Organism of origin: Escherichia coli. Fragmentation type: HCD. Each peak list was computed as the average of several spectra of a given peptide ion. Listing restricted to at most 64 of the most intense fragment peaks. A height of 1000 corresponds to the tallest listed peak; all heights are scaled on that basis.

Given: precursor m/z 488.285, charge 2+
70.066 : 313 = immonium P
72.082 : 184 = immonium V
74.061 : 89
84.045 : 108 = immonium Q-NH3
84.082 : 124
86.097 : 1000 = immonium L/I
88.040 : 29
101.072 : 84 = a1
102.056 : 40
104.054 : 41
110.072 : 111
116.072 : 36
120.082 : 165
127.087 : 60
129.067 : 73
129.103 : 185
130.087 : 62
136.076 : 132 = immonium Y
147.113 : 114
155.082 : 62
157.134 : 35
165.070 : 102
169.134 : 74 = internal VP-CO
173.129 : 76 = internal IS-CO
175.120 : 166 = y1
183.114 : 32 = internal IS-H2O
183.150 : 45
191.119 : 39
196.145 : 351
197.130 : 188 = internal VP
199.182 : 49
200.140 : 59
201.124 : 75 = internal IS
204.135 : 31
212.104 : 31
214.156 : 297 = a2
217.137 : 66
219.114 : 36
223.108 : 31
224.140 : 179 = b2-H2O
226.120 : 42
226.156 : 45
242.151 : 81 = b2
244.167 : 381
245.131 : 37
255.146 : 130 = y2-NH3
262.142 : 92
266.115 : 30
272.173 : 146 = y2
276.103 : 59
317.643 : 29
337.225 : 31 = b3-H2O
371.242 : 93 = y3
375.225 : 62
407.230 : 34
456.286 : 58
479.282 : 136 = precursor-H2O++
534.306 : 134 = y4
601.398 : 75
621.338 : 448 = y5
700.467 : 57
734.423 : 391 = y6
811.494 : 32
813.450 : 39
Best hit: QIISYVPR, very high, 99%
PTMs: none | Share of listed intensity explained: 59% | Residues whose order the peaks leave open: Q1-I2